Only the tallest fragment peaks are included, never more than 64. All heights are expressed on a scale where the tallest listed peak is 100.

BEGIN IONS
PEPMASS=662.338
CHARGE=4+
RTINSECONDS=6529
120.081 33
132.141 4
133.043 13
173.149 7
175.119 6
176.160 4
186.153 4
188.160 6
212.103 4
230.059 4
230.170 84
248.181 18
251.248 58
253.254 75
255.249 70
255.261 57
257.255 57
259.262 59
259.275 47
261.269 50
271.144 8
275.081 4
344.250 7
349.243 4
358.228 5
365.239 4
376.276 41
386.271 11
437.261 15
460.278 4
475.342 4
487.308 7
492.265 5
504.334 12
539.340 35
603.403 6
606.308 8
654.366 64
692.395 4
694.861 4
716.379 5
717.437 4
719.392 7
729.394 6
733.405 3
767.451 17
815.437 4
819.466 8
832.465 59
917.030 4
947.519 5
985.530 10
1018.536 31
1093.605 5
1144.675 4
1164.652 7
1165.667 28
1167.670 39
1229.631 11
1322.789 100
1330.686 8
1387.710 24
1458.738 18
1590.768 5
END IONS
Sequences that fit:
- (tmt)-RPPHDWPNTGAC(cam)NFIDYK(tmt): 99%
Chemical formula: C114[13C]8H178N30[15N]2O32S | Theoretical neutral mass: 2645.3215 Da | From protein: ABC-type glutathione-S-conjugate transporter (MGAL_10B069087, A0A8B6BQI9) | Position in protein: 1308-1325 | Neutral mass: 2645.323 Da
Annotated peaks: y1 376.276, y2 539.340, y3 654.366, y4 767.451, b1 386.271, b4 717.437, b5 832.465, b6 1018.536, b8 1229.631, b9 1330.686, b10 1387.710, b11 1458.738, b5-NH3 815.437, immonium F 120.081, immonium C(cam) 133.043, intact tag 230.170

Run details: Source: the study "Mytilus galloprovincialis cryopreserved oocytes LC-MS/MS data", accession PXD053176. organism=Mytilus galloprovincialis. Sample conditions: material: oocytes; multiplexed conditions: seawater control, DMSO 1.5 M, ethylene glycol 1.5 M, each cryoprotectant with flash freezing or monitored slow freezing; fraction: 6. Proteins were cut into peptides with trypsin. These spectra were measured on LTQ Orbitrap Elite.